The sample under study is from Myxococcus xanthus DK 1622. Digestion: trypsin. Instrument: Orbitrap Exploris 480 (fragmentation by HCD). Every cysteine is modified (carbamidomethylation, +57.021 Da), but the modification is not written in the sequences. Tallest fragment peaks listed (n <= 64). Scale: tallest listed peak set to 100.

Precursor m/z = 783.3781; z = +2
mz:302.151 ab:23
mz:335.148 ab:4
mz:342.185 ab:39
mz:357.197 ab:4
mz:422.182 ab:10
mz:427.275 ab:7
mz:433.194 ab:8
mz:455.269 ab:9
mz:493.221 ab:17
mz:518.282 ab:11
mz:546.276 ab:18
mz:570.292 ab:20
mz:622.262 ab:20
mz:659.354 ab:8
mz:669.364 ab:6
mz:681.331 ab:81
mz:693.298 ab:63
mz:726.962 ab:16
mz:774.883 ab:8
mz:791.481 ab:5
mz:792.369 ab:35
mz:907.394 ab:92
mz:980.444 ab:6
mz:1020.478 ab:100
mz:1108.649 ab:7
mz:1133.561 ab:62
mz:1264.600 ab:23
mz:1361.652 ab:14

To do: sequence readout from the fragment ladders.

With m/z 783.3781 and charge 2+, the precursor has a neutral mass of 1564.742 Da.

y ions, from the C-terminus, starting at water plus a proton (19.018):
y2 335.148: +316.130 = a gap that may be C(+57.02) + R (this step gives no order)
y3 422.182: +87.034 = S
y4 493.221: +71.039 = A
y5 622.262: +129.041 = E
y6 693.298: +71.036 = A
y7 792.369: +99.071 = V
y8 907.394: +115.025 = D
y9 1020.478: +113.084 = L/I
y10 1133.561: +113.083 = L/I
y11 1264.600: +131.039 = M
y12 1361.652: +97.052 = P
Final y -> MH+: 204.10 = a gap that may be F + G (this step gives no order)

With a proton (1.007) as the starting point, the b ladder from the N-terminus reads:
b? 302.151: +301.144 = unidentified residues
b? 433.194: +131.043 = M
b? 546.276: +113.082 = L/I
b? 659.354: +113.078 = L/I

From these steps alone: {204.10}PMLLDVAEAS{316.130}. I and L are not distinguished.

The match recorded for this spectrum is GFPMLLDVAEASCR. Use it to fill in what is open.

204.10: GF, 204.090 by calculation
316.130: C[Carbamidomethyl]R, 316.132 by calculation
Peptide mass: 1564.738 Da (calculated).

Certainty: 99%
Fragment annotation:
* 302.151 = b3
* 335.148 = y2
* 342.185 = internal-PML
* 422.182 = y3
* 433.194 = b4
* 455.269 = internal-PMLL
* 493.221 = y4
* 518.282 = a5
* 546.276 = b5
* 570.292 = internal-PMLLD
* 622.262 = y5
* 659.354 = b6
* 669.364 = internal-PMLLDV
* 681.331 = y12^2+
* 693.298 = y6
* 792.369 = y7
* 907.394 = y8
* 1020.478 = y9
* 1133.561 = y10
* 1264.600 = y11
* 1361.652 = y12